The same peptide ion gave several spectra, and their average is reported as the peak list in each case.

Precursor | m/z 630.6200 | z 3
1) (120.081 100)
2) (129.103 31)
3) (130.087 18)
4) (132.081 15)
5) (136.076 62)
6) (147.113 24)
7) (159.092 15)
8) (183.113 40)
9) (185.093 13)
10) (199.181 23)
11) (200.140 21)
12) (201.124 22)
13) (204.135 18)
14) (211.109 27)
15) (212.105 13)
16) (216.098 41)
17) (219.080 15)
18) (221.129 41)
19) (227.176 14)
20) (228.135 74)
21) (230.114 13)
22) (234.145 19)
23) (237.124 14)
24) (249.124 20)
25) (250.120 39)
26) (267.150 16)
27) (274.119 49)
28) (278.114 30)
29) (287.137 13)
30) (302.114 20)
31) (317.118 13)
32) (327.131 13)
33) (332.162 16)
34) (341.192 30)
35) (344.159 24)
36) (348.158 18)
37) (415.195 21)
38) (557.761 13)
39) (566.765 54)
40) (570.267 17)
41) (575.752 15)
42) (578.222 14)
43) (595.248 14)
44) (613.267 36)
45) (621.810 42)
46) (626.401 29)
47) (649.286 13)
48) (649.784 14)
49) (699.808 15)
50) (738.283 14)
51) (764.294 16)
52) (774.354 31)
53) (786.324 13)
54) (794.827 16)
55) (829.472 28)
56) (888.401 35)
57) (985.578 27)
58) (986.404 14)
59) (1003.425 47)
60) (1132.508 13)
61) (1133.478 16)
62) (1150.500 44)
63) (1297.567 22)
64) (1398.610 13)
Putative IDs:
- INYTTFFDNGFNDHGK: high
Chemical formula: C86H116N22O27
Bonds covered: 11 of 15
Protein match: Outer membrane protein W (ompW, P0A915)
Residues: 125-140
Explained peaks: imm(F) (120.08), y1-18 (129.10), y1-17 (130.09), imm(Y) (136.08), y1 (147.11), a2 (200.14), y2 (204.14), b2-17 (211.11), internal-TF-28 (221.13), b2 (228.14), internal-TF (249.12), internal-NY-28 (250.12), internal-NY (278.11), y3 (341.19), y5 (570.27), y10^2+ (575.75), y11^2+ (649.29), y11^2+ 13C (649.78), y12^2+ (699.81), y7 (774.35), y8 (888.40), y9-17 (986.40), y9 (1003.43), y10-17 (1133.48), y10 (1150.50), y11 (1297.57), y12 (1398.61)

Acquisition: The biological source of the sample is Escherichia coli. How were the ions fragmented? By HCD.